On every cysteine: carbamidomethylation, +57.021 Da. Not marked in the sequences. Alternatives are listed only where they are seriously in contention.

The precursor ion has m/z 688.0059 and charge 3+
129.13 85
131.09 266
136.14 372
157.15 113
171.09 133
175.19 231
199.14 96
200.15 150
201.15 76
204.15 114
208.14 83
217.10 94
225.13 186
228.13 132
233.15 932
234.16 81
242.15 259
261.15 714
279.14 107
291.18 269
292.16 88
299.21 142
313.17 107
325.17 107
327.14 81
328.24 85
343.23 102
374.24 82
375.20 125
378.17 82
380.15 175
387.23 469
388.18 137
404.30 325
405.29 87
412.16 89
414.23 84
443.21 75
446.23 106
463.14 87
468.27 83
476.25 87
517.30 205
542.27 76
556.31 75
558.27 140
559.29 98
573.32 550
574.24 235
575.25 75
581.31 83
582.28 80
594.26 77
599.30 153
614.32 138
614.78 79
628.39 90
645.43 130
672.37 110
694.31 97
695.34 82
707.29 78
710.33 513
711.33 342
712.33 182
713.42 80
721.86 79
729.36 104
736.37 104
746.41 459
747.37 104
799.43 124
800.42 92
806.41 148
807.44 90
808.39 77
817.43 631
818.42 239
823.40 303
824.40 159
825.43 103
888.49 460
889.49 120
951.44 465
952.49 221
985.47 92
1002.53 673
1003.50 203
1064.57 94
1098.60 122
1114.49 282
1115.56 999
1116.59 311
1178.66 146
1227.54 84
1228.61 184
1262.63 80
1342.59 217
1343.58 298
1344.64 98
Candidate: LQTDYVDLYQIHWPDR, 99%
Molecular formula: C95H136N24O28 | Bonds covered: 12 of 15 | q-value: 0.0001 | Taxon: Trichodesmium erythraeum | Precursor neutral mass: 2060.996 Da | Stretches of unproven order: L1-Q2, D4-Y5, P14-D15
Annotation:
mz,ion
817.43,b7-H2O
573.32,y4
710.33,y5
387.23,y3
951.44,y7
136.14,Y immonium
823.40,y6
1114.49,y8
242.15,b2
818.42,b7-H2O 13C
574.24,y4 13C
175.19,y1
952.49,y7 13C
1342.59,y10
225.13,b2-NH3
824.40,y6 13C
806.41,y6-NH3
558.27,y8^2
614.32,y9^2
388.18,y3 13C
157.15,y1-H2O
325.17,b3-H2O
736.37,b12-H2O^2
343.23,b3
807.44,y6-NH3 13C
412.16,y6^2
476.25,y7^2
1227.54,y9
721.86,y11^2

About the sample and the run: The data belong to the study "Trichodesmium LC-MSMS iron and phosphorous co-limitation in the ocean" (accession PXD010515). Sample species: Trichodesmium erythraeum IMS101. Conditions of this sample: strain: IMS101. Proteolysis was carried out with trypsin. The instrument was Orbitrap Fusion. Fragments were measured at unit resolution, so match them within 0.5 m/z.